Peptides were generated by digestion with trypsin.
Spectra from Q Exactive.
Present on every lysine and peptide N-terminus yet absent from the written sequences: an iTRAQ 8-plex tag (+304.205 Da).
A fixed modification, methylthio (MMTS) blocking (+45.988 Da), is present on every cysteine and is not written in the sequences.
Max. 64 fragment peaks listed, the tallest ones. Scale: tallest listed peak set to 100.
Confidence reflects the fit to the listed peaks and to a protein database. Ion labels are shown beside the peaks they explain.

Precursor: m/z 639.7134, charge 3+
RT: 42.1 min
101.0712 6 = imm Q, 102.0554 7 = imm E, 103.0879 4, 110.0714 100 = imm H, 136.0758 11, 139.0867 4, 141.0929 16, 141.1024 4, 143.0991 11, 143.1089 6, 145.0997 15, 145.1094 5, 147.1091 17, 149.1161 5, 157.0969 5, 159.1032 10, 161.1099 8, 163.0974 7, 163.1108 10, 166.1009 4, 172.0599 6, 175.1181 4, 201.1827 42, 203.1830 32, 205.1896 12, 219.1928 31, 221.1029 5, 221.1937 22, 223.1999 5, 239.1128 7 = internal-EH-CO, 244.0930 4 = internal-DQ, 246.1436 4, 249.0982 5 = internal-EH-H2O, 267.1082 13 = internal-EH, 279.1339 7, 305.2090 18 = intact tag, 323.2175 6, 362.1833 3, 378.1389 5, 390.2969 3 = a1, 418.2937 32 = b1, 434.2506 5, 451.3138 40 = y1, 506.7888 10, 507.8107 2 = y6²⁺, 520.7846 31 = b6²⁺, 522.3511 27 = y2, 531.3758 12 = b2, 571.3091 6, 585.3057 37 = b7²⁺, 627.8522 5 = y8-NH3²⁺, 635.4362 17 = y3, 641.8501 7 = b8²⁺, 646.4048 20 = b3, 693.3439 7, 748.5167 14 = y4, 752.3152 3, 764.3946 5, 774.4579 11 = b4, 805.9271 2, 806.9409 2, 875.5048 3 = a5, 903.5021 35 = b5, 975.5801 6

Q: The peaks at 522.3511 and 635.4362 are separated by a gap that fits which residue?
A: They sit 113.0851 apart, and that matches leucine or isoleucine (L/I) (residue mass 113.0841).

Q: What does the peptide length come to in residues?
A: A total of 11 residues.

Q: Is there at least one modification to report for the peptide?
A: No modifications to list.

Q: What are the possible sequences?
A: {"IIDQEHELIAK": "confident"}